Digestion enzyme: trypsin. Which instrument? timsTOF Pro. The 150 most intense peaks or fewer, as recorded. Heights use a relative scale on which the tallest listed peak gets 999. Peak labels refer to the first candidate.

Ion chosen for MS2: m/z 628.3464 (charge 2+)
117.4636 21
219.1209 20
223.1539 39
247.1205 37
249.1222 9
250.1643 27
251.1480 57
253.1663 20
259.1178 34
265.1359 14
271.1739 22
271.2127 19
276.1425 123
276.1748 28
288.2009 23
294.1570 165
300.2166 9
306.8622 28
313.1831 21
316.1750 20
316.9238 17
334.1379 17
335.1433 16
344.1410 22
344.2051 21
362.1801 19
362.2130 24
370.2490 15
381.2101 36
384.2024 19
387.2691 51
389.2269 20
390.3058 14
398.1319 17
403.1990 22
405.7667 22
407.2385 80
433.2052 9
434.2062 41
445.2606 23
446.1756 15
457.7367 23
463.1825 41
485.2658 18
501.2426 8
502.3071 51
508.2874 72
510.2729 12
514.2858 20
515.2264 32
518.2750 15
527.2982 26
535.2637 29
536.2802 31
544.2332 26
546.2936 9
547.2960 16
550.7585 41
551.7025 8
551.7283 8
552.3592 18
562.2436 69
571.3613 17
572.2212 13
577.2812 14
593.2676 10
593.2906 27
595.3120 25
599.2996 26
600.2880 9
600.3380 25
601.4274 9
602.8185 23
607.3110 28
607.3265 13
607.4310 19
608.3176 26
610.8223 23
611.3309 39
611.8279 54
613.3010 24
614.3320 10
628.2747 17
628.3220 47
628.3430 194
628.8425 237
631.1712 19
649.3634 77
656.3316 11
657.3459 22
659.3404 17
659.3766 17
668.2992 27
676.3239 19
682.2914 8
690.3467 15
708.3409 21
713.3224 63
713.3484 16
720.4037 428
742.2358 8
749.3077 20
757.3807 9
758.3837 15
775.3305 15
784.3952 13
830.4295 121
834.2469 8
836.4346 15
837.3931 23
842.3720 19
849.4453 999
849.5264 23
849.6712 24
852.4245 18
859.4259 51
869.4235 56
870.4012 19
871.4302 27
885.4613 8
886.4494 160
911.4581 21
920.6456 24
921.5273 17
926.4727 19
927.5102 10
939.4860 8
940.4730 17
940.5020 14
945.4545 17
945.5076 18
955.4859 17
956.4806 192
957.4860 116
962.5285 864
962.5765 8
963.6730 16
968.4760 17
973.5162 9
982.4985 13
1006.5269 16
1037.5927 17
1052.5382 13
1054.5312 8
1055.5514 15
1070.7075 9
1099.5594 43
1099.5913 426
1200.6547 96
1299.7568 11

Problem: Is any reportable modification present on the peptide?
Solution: Negative.

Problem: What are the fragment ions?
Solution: y2 +LR at 288.2009, y3 +V at 387.2691, y4 +D at 502.3071, y5 +F at 649.3634, y6 +A at 720.4037, y7 +E at 849.4453, y8 +L at 962.5285, y9 +H at 1099.5913, b3 +GVH at 294.1570, b4 +L at 407.2385, b5 +E at 536.2802, b6 +A at 607.3110, b8 +FD at 869.4235, b9 +V at 968.4760, y2-NH3 at 271.1739, y3-NH3 at 370.2490, y4-NH3 at 485.2658, y5-H2O++ at 316.1750, y8-NH3 at 945.5076, b3-H2O at 276.1425, b4-H2O at 389.2269, b5-H2O at 518.2750, a5 at 508.2874, p++ at 628.3430, int. HL-CO at 223.1539, int. HL at 251.1480, int. AFD at 334.1379, int. AFDV at 433.2052, int. EAFD at 463.1825, p++ iso1 at 628.8425

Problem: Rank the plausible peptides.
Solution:
  GVHLEAFDVLR | 99%